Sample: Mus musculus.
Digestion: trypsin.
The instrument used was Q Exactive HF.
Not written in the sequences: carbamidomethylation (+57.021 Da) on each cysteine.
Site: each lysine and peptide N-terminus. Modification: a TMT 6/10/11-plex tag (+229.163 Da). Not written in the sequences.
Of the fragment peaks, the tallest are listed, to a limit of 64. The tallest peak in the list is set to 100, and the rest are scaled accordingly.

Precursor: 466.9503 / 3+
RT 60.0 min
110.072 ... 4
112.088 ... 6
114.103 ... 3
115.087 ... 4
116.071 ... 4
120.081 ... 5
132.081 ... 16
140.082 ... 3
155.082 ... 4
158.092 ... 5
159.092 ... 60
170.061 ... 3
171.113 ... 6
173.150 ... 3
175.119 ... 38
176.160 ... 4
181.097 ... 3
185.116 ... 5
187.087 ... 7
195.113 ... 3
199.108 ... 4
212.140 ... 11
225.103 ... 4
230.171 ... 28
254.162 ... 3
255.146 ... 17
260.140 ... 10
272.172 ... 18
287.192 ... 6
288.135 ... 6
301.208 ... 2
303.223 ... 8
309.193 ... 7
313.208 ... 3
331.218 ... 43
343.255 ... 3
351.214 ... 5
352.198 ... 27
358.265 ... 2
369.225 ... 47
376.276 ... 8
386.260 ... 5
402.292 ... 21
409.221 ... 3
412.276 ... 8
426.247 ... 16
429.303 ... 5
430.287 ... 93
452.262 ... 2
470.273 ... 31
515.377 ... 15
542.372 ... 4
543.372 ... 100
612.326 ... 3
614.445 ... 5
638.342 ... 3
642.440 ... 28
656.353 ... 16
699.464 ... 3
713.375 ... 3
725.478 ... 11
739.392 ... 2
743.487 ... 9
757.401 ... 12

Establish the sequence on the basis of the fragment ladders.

Precursor record: m/z 466.9503 | charge 3+ | neutral mass 1397.829 Da.

The y series goes from the C-terminus, and its starting value is water plus a proton (19.018):
y1 175.119: +156.101 = R
y2 272.172: +97.053 = P
y3 369.225: +97.053 = P
y4 470.273: +101.048 = T
y5 656.353: +186.080 = W
y6 757.401: +101.048 = T
MH+ - last y ion: 641.44 = a gap, left open

Starting from a proton (1.007), the b series reads from the N-terminus:
b1 331.218: +330.211 = T with the terminal +229.16
b2 430.287: +99.069 = V
b3 543.372: +113.085 = L/I
b4 642.440: +99.068 = V
b5 743.487: +101.047 = T

Sequence matched: TVLVTWTPPR (theoretical mass 1397.823 Da). Caveat: nothing in these steps tells L from I.

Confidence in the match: 99%
Identified fragments:
imm R-17: 112.088
y1-17: 158.092
imm W: 159.092
internal-TP-28: 171.113
y1: 175.119
internal-TP-18: 181.097
y3^2: 185.116
internal-PP: 195.113
internal-TP: 199.108
cleaved tag: 230.171
y2-18: 254.162
y2-17: 255.146
internal-TW-28: 260.140
y2: 272.172
internal-TW: 288.135
a1: 303.223
b1: 331.218
y3-18: 351.214
y3-17: 352.198
y3: 369.225
a2: 402.292
b2-18: 412.276
b2: 430.287
y4-18: 452.262
y4: 470.273
a3: 515.377
b3: 543.372
a4: 614.445
y5-18: 638.342
b4: 642.440
y5: 656.353
b5-18: 725.478
y6-18: 739.392
b5: 743.487
y6: 757.401